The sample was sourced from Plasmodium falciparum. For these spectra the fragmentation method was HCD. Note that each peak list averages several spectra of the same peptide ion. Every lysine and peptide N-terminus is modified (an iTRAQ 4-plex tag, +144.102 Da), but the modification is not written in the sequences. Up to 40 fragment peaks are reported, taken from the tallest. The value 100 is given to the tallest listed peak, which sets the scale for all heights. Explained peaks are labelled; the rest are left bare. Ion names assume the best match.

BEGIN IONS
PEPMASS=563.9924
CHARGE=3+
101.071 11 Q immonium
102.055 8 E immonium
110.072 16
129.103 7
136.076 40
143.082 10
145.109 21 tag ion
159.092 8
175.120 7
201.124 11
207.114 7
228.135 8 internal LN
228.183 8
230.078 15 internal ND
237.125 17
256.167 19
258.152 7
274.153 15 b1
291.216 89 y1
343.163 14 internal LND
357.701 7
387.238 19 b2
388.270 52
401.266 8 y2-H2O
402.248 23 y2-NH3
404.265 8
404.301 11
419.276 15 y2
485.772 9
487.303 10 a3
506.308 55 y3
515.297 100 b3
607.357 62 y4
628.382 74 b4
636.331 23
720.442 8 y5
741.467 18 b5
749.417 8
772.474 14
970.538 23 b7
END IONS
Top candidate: EIQILNDLTSQK
Certainty: confident
Next best: none in contention
Mods: only the fixed ones | Formula: C68[13C]6H128N18[15N]2O24 | Calculated mass: 1688.9552 Da | Matched intensity: 67% | Bond coverage: 10 of 11 | Residues the ladder does not order: N6-D7